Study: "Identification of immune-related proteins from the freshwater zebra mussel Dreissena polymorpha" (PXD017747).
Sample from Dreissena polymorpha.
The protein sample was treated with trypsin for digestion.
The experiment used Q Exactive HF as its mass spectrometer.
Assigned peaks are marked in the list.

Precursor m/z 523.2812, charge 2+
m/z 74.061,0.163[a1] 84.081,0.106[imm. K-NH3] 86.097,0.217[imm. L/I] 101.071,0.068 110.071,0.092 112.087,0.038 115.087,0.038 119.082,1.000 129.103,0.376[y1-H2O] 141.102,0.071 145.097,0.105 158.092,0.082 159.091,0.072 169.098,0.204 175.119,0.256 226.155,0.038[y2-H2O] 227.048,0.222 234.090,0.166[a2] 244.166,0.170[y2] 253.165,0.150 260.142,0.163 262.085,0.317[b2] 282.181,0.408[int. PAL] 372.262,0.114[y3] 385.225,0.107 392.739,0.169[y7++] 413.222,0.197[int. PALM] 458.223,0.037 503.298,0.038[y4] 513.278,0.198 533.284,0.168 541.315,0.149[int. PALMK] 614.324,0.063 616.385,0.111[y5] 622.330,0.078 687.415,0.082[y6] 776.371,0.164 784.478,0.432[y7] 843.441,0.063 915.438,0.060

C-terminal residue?
The residue is lysine (K).

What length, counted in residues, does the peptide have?
9 residues in total.

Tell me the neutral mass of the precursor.
1044.548 Da, the result of (m/z minus 1.00728) times 2.

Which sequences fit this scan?
* TC(cam)PALMKPK: confident
Likely co-fragmented peptide: LRQDTWAR, charge 2, m/z 523.28; its peaks: y1 175.119, b4 513.278, y4 533.284, b5 614.324, y6 776.371